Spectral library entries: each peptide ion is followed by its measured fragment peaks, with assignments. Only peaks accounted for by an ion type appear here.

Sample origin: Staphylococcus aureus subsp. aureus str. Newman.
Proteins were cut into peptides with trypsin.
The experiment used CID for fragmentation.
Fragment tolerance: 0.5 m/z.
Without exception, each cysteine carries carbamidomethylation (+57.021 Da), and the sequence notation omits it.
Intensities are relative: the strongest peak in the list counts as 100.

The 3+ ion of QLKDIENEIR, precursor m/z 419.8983
175.10  5.80 (y1+); 288.20  27.95 (y2+); 355.42  19.90 (b6-H2O++); 387.22  5.35 (y6++); 413.87  100.00 (precursor-H2O+++)
468.20  11.74 (b4-NH3+); 476.96  31.32 (b8-H2O++); 508.82  11.94 (y8++); 513.31  4.09 (y4-H2O+); 531.28  41.09 (y4+)
660.46  5.94 (y5+)
Reliability: 99%